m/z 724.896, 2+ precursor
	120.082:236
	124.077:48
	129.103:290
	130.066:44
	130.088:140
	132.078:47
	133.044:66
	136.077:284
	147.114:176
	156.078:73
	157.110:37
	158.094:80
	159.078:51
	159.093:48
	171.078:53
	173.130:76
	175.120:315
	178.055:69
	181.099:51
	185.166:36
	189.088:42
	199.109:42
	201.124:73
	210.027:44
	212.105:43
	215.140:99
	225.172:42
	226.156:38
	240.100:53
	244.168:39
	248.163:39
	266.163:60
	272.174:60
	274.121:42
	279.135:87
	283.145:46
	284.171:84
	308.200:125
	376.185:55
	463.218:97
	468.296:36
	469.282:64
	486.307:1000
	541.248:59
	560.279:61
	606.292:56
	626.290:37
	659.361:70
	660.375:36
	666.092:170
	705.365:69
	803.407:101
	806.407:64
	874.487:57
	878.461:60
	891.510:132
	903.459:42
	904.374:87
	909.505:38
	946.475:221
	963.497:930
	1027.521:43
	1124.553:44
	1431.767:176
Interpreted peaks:
y(1) 175.120
y(4) 486.307
y(8) 903.459
b(8) 963.497
y(1)-H2O 157.110
y(1)-NH3 158.094
y(4)-H2O 468.296
y(4)-NH3 469.282
b(8)-NH3 946.475
int(ST-H2O) 171.078
int(PT-H2O) 181.099
int(ST) 189.088
int(PT) 199.109
int(TL) 215.140
Y immonium 136.077
Candidate sequences:
1. RLLYNSTDPTLR (prob. 90%)
Mods: none | Intensity explained: 47% | Cleavages seen: 3 of 11 | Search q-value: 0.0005 | From protein: Unconventional myosin-Ig (MYO1G, B0I1T2) | Protein's organism: Homo sapiens | Precursor neutral mass: 1447.777 Da | Residues the ladder does not order: R1-Y4, N5-D8, P9-L11

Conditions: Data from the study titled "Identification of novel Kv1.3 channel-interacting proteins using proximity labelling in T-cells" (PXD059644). In terms of species, the sample is from Homo sapiens. Sample conditions: strain: Jurkat clone E6-1; material: cells; medium: RPMI-1640 with 10% FBS. The digestion used trypsin. Tandem mass spectra were obtained on Q Exactive. Where isotope peaks gave a fragment's charge, it was converted to its singly charged m/z.